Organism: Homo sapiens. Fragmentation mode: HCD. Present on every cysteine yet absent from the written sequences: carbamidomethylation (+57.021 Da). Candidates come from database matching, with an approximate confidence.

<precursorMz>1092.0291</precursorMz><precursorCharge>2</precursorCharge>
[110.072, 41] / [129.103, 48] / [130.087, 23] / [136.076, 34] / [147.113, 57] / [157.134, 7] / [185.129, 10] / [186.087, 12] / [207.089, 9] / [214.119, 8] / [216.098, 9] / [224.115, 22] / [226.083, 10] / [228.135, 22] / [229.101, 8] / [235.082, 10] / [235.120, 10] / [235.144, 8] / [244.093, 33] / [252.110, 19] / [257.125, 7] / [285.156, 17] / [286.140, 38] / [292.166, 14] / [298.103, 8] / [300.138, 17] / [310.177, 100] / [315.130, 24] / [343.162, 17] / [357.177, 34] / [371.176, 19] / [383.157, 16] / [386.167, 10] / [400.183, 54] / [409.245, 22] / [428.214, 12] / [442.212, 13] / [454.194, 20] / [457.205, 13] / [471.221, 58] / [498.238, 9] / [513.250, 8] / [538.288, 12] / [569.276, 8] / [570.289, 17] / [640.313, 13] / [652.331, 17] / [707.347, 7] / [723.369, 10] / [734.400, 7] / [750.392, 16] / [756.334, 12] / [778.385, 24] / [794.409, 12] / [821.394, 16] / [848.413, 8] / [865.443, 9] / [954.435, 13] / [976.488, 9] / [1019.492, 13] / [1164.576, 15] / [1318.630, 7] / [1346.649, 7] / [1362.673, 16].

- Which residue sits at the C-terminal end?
  Lysine (K)

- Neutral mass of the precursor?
  M = (m/z − 1.00728) × 2 = 2182.044 Da.

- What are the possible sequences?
  [Carbamyl]-ALGDAVNHPTPMAAAANEVYK
Confidence: confident

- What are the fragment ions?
  110.072 Imm-H, 129.103 y1-H2O, 130.087 y1-NH3, 136.076 Imm-Y, 147.113 y1, 186.087 int. AN, 214.119 int. VN, 216.098 int. NE-CO, 224.115 int. NH-CO, 226.083 int. NE-H2O, 228.135 b2, 229.101 int. PM, 235.120 int. HP, 244.093 int. NE, 252.110 int. NH, 257.125 int. AAN, 285.156 b3, 286.140 int. LGD, 292.166 y2-H2O, 300.138 int. PMA, 310.177 y2, 315.130 int. ANE, 343.162 int. NEV, 357.177 int. LGDA, 371.176 int. PMAA, 386.167 int. AANE, 400.183 b4, 409.245 y3, 442.212 int. PMAAA, 471.221 b5, 498.238 int. PTPMA, 513.250 int. PMAAAA, 538.288 y4, 569.276 int. PTPMAA, 570.289 b6, 652.331 y5, 723.369 y6, 794.409 y7, 821.394 b8, 848.413 y8-NH3, 865.443 y8, 1019.492 b10, 1164.576 y11, 1318.630 b13, 1362.673 y13

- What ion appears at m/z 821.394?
  Identity of m/z 821.394: b8 - the first 8 residues (ALGDAVNH), charge 1+.

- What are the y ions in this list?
  y1, y2, y3, y4, y5, y6, y7, y8, y11 and y13.